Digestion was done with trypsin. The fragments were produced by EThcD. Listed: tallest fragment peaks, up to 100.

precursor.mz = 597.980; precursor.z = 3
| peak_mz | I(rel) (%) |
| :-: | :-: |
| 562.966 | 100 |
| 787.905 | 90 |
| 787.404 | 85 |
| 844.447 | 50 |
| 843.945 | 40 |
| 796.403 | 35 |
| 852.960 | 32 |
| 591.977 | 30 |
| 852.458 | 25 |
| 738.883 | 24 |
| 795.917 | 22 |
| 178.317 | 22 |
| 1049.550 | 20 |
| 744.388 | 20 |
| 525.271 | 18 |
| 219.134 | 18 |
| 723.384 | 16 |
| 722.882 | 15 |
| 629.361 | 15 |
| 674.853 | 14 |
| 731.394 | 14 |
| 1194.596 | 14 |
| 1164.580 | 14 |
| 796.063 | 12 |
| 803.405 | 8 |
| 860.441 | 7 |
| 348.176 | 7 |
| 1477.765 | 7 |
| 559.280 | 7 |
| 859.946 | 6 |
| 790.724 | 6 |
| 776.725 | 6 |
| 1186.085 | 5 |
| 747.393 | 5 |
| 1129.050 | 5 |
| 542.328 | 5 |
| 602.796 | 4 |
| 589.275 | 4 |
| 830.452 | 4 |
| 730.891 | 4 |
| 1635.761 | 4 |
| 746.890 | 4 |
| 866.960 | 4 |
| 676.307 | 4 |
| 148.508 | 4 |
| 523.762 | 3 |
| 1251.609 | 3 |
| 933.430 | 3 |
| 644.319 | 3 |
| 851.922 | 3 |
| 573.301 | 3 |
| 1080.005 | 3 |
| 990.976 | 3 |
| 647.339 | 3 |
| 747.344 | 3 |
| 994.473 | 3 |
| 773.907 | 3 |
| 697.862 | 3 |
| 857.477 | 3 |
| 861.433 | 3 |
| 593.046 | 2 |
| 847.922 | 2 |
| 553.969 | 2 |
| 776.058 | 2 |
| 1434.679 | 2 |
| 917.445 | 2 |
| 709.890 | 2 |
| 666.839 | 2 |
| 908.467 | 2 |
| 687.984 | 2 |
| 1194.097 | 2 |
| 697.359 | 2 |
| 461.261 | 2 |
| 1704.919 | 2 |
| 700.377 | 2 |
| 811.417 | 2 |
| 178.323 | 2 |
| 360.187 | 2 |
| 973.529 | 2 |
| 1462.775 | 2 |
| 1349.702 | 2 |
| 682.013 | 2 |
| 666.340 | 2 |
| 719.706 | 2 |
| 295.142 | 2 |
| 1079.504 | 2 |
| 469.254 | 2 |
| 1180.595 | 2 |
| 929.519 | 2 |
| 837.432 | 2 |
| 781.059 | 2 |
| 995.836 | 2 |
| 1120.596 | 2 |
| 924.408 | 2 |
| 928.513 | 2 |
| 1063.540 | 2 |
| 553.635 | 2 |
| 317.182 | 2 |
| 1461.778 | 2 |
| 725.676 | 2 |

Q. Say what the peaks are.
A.
y2 +LS 219.134
y3 +E 348.176
y4 +L 461.261
y5 +W 647.339
y7 +PI 857.477
y8 +A 928.513
y10 +DH 1180.595
y13^2+ +KPS 746.890
y14^2+ +E 811.417
z10 1164.580
z11 +S 1251.609
z13^2+ +KP 738.883
z14^2+ +E 803.405
z15^2+ +L 859.946
b11^2+ 573.301
b12^2+ +W 666.340
b13^2+ +L 722.882
b14^2+ +E 787.404
b15^2+ +L 843.945
c3 +GLE 317.182
c5 +KP 542.328
c6 +S 629.361
c7 +D 744.388
c10^2+ +HAP 525.271
c12^2+ +IW 674.853
c13 +L 1461.778
c13^2+ 731.394
c14^2+ +E 795.917
c15^2+ +L 852.458
z13+H 1477.765
b9-H2O 917.445
precursor-H2O^3+ 591.977
b12^2+ isotope 666.839
b13^2+ isotope 723.384
y13^2+ isotope 747.393
b14^2+ isotope 787.905
b15^2+ isotope 844.447
c15^2+ isotope 852.960
z15^2+ isotope 860.441
y8 isotope 929.519
c13 isotope 1462.775

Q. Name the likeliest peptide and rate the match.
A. GLEKPSDHAPIWLELS (confident, 99%)

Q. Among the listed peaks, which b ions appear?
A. b11, b12, b13, b14 and b15.

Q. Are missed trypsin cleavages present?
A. Zero.

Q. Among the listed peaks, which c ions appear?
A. c3, c5, c6, c7, c10, c12, c13, c14 and c15.